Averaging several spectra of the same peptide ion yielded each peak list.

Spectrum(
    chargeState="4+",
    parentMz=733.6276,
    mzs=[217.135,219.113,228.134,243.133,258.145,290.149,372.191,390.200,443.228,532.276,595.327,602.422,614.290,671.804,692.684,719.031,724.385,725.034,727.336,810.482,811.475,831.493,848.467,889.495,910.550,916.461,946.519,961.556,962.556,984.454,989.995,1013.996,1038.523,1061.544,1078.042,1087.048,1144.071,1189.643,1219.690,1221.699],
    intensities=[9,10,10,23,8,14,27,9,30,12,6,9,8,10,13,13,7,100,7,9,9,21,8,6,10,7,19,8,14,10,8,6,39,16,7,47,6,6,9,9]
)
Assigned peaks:
602.422,y5
831.493,y8 +GGD
946.519,y9 +N[Deamidated]
1061.544,y10 +D
1189.643,y11 +K
595.327,y11++
916.461,y16++
989.995,y17++ +F
1038.523,y18++ +P
692.684,y18+++
1087.048,y19++ +P
725.034,y19+++
1144.071,y20++ +N
243.133,b2 +EL
390.200,b3 +F
532.276,b5 +AA
1078.042,y19-H2O++
372.191,b3-H2O
443.228,b4-H2O
219.113,int(FA)
228.134,int(LN)
290.149,int(FAA)
727.336,int(PPFEQQ)
Leading candidate: ELFAALNPPFEQQWAKDN[Deamidated]GGDKLTIK 99%
Share of listed intensity explained: 74%; Source protein: Thiosulfate-binding protein (cysP, P16700); Organism: Escherichia coli

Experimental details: Organism of origin: Escherichia coli. Ions fragmented via HCD.